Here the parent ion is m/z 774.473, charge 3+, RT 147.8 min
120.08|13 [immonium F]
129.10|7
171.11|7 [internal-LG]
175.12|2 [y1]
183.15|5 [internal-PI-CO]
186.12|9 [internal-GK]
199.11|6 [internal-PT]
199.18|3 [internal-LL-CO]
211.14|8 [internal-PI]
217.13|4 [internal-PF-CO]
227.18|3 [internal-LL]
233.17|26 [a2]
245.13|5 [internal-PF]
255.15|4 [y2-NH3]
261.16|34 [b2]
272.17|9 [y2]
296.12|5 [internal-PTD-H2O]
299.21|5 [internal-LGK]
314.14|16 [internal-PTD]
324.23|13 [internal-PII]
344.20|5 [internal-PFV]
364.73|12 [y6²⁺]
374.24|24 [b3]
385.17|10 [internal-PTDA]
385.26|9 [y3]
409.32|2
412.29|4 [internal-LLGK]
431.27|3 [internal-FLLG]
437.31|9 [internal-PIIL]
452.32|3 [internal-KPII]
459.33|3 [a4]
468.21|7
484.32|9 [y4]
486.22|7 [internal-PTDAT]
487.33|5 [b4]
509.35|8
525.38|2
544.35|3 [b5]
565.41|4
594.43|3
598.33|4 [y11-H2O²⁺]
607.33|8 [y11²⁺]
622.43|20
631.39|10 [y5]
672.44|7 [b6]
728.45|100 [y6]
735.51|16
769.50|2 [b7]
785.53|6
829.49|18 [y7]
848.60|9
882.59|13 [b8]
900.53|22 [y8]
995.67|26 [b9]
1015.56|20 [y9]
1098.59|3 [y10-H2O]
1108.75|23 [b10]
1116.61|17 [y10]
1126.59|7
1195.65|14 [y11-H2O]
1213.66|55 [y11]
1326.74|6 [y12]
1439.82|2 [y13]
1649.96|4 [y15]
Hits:
- LFLLGKPIILPTDATPFVLPR | very high
Elemental formula: C114H185N25O26
Share of listed intensity explained: 87%
Protein: BPI fold-containing family B member 2 (BPIFB2, Q8N4F0)
Location: 226-246
Observed mass: 2320.397 Da
Order taken from the database: L1-F2

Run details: Origin (species): Homo sapiens. Sample details: material: stimulated saliva; extract: LysC and trypsin digest; method: nano-LC C18 reversed phase, Q Exactive HF, top12 DDA HCD. Fragmentation | HCD.